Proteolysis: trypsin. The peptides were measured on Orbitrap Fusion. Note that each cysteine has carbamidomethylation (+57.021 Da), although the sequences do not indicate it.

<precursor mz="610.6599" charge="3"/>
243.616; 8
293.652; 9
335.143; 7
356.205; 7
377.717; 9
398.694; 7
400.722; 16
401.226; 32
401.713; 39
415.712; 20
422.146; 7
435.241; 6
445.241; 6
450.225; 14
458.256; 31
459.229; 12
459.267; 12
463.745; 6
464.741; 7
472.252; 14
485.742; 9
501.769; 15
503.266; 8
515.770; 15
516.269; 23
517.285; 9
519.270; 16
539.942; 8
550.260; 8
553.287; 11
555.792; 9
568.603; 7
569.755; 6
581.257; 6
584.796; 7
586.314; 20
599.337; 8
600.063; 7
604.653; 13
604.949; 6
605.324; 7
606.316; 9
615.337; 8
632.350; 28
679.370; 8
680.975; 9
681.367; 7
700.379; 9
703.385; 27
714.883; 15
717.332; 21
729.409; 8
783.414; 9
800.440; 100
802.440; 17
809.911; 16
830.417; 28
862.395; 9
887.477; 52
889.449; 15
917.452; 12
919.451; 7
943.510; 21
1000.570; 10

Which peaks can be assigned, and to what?
293.65 → b5^2
400.72 → y7^2
415.71 → b7^2
435.24 → y8-18^2
463.75 → b8-17^2
472.25 → b8^2
515.77 → b9^2
519.27 → y4
555.79 → b10-17^2
604.65 → precursor-18^3
615.34 → y5-17
632.35 → y5
703.39 → y6
717.33 → b6
783.41 → y7-17
800.44 → y7
830.42 → b7
887.48 → y8
943.51 → b8
1000.57 → y9

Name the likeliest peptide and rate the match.
ARDKDMLLSPAINMVR
How sure: confident, 99%

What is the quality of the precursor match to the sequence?
We calculate m/z 610.6623, so the error is -4.0 ppm.

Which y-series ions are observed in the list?
y4, y5, y6, y7, y8 and y9.